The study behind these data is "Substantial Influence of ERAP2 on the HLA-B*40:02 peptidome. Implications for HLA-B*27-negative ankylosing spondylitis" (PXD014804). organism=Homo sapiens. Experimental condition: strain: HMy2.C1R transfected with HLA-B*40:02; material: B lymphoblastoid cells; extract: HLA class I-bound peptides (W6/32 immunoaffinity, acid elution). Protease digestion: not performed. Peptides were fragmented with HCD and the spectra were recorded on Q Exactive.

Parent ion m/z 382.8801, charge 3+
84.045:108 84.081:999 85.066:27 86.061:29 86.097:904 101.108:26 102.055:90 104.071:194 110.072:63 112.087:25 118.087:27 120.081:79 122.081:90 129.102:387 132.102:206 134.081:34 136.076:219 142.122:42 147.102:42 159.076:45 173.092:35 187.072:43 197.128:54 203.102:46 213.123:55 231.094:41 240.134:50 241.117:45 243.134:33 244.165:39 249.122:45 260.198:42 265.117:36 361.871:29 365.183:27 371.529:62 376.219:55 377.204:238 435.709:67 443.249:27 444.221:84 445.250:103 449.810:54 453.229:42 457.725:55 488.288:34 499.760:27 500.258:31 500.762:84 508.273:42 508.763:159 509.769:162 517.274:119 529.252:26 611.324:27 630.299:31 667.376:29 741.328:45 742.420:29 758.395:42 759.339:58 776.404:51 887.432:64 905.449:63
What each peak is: 132.102 y1 | 260.198 y2 | 742.420 y6 | 445.250 y7(2+) | 509.769 y8(2+) | 887.432 b7 | 444.221 b7(2+) | 508.273 b8(2+) | 500.762 y8-18(2+) | 240.134 b2-18 | 241.117 b2-17 | 435.709 b7-17(2+) | 499.760 b8-17(2+) | 101.108 a1 | 377.204 p-17(3+) | 84.045 E-18 immonium | 84.081 K-17 immonium | 86.097 L/I immonium | 102.055 E immonium | 112.087 R-17 immonium | 120.081 F immonium | 500.258 b8-17(2+)+i
Candidate: KEFNRPDKL
Conf.: high, 99%
Modifications: none | Chemical formula: C51H83N15O15 | Error: -0.7 ppm | Bonds covered: 5 of 8 | Taxon: Homo sapiens | Order not fixed by the main ion series: N4-D7